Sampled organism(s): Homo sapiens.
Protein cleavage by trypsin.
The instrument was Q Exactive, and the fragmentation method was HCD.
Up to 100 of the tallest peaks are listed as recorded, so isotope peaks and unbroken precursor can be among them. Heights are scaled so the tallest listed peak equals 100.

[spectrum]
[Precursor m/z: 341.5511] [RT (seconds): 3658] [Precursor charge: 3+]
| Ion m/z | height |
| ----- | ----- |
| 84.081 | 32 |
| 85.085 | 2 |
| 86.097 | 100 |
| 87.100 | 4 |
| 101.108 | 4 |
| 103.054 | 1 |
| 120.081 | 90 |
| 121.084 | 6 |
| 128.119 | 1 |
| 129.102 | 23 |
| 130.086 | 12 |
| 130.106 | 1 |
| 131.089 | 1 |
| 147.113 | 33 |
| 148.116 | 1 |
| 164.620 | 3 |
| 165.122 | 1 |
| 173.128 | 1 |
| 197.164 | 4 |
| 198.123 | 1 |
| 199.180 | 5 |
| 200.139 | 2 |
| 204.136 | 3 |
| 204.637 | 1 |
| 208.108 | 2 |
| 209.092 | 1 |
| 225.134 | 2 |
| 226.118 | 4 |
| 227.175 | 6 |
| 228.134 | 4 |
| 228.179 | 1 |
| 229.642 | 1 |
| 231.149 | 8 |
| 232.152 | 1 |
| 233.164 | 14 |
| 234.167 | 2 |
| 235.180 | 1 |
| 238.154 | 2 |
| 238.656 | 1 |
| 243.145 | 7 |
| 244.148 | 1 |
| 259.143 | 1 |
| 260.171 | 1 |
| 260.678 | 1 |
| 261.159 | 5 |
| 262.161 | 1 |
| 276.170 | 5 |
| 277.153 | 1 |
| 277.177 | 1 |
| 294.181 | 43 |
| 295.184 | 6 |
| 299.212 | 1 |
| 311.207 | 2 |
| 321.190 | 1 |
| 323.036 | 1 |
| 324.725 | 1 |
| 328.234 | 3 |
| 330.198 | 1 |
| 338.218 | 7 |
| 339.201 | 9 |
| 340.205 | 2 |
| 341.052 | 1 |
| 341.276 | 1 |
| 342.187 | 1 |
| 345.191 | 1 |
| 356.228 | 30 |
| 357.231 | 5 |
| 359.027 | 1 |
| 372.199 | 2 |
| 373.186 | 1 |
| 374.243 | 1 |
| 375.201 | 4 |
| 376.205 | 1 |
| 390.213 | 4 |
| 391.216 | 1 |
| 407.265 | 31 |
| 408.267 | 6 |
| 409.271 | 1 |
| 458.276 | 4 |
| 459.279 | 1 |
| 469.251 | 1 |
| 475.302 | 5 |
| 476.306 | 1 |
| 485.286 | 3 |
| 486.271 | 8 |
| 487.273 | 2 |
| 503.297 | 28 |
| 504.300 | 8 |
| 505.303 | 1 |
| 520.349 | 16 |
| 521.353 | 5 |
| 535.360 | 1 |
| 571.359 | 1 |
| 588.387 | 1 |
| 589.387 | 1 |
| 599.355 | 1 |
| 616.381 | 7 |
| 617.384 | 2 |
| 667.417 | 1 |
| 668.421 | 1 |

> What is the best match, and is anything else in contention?
KNIFLLFK, secure, 99%

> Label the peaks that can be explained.
84.081 = Imm-K-NH3, 85.085 = Imm-K-NH3 13C, 86.097 = Imm-L/I, 87.100 = Imm-L/I 13C, 101.108 = a1, 120.081 = Imm-F, 121.084 = Imm-F 13C, 129.102 = y1-H2O, 130.086 = y1-NH3, 130.106 = y1-H2O 13C, 131.089 = y1-NH3 13C, 147.113 = y1, 148.116 = y1 13C, 199.180 = internal-LL-CO, 200.139 = internal-NI-CO, 204.136 = y3²⁺, 204.637 = y3²⁺ 13C, 225.134 = b2-H2O, 226.118 = b2-NH3, 227.175 = internal-LL, 228.134 = internal-NI, 228.179 = internal-LL 13C, 233.164 = internal-IF-CO, 234.167 = internal-IF-CO 13C, 243.145 = b2, 244.148 = b2 13C, 260.678 = y4²⁺, 261.159 = internal-IF, 262.161 = internal-IF 13C, 276.170 = y2-H2O, 277.153 = y2-NH3, 294.181 = y2, 295.184 = y2 13C, 328.234 = a3, 338.218 = b3-H2O, 339.201 = b3-NH3, 340.205 = b3-NH3 13C, 356.228 = b3, 357.231 = b3 13C, 374.243 = internal-IFL, 375.201 = internal-NIF, 376.205 = internal-NIF 13C, 407.265 = y3, 408.267 = y3 13C, 409.271 = y3 13C2, 475.302 = a4, 476.306 = a4 13C, 485.286 = b4-H2O, 486.271 = b4-NH3, 487.273 = b4-NH3 13C, 503.297 = b4, 504.300 = b4 13C, 505.303 = b4 13C2, 520.349 = y4, 521.353 = y4 13C, 588.387 = a5, 589.387 = a5 13C, 599.355 = b5-NH3, 616.381 = b5, 617.384 = b5 13C, 667.417 = y5, 668.421 = y5 13C

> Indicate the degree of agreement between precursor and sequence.
By calculation the m/z is 341.5514, which means an error of -0.9 ppm.

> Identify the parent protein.
Double-stranded RNA-specific adenosine deaminase (ADAR, P55265), residues 1159 to 1166.

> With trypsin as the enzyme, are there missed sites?
Missed after K1; count 1.

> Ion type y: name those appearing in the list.
y1, y2, y3, y4 and y5.